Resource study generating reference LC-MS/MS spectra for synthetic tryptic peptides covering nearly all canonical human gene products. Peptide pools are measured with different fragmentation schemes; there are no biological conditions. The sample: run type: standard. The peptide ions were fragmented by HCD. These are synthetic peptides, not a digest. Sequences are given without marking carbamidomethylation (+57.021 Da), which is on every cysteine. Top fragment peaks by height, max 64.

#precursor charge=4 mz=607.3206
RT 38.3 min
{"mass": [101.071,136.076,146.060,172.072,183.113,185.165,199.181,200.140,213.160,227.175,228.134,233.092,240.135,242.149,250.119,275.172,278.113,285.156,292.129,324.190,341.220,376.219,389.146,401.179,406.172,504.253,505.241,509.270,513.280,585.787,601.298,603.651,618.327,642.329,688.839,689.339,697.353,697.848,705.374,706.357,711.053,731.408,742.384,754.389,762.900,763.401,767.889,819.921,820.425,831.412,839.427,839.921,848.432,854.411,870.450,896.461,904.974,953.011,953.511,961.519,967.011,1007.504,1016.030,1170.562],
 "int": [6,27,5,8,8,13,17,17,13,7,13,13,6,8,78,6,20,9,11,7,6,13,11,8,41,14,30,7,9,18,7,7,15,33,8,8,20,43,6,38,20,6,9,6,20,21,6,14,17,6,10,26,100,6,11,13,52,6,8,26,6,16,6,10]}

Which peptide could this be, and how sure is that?
NYQVLLGNIQLYHQTQHTQK
Assignment confidence: 0.99

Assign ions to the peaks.
y14 2+ at 848.432 | a2 at 250.119 | y15 2+ at 904.974 | y11-NH3 2+ at 697.848 | b3 at 406.172 | y11 2+ at 706.357 | y10 2+ at 642.329 | b4 at 505.241 | imm(Y) at 136.076 | y16 2+ at 961.519 | y14-NH3 2+ at 839.921 | y12 2+ isotope at 763.401 | b2 at 278.113 | y11-H2O 2+ at 697.353 | y12 2+ at 762.900 | y9 2+ at 585.787 | internal LL-CO at 199.181 | internal QV-CO at 200.140 | y13 2+ isotope at 820.425 | y8 at 1007.504 | b5 at 618.327 | y13 2+ at 819.921 | y8 2+ at 504.253 | internal VL-CO at 185.165 | y3 at 376.219 | y15-NH3 2+ at 896.461 | internal QV at 228.134 | internal VL at 213.160 | internal YQ at 292.129 | b3-NH3 at 389.146 | y7 at 870.450 | y9 at 1170.562 | y14-H2O 2+ at 839.427 | internal LGN at 285.156 | y6 at 742.384 | y4 at 513.280 | y16-NH3 2+ isotope at 953.511 | internal IQ at 242.149 | internal GN at 172.072 | internal LL at 227.175 | b5-NH3 at 601.298 | y15 3+ at 603.651 | imm(Q) at 101.071 | b6 at 731.408 | y16-NH3 2+ at 953.011 | y12-NH3 2+ at 754.389 | internal QVL at 341.220 | y2 at 275.172